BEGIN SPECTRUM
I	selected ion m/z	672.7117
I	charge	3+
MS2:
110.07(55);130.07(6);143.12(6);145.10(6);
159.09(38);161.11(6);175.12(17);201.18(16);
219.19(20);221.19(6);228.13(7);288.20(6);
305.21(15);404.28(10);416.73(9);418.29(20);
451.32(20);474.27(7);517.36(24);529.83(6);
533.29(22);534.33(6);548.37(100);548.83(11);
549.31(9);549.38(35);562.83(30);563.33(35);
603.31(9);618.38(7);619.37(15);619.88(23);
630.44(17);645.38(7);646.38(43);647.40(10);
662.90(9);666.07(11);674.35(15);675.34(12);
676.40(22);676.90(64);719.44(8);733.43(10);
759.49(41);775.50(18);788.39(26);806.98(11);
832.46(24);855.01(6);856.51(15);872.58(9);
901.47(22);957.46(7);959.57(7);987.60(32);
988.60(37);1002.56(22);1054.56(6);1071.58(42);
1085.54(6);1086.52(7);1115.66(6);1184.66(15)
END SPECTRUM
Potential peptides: {"[iTRAQ8plex]-NNLWIGILNAEGELR": "99%"}
PTMs: an iTRAQ 8-plex tag on the N-terminus | Molecular formula: C83[13C]7H146N25[15N]O26 | Matched intensity: 29% | Bond coverage: 12 of 14 | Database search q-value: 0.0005
Fragment annotation: 159.09 is imm(W), 175.12 is y1, 288.20 is y2, 305.21 is whole tag, 474.27 is y4, 533.29 is b2, 603.31 is y5, 618.38 is a3, 646.38 is b3, 674.35 is y6, 788.39 is y7, 832.46 is b4, 901.47 is y8, 1002.56 is b6, 1054.56 is y10-NH3, 1071.58 is y10, 1115.66 is b7, 1184.66 is y11

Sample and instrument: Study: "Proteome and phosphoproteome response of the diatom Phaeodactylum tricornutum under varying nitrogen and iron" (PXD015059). The origin of the sample is Phaeodactylum tricornutum. Experimental condition: material: cells. Proteins were proteolysed with trypsin. MS/MS acquired on LTQ Orbitrap Velos.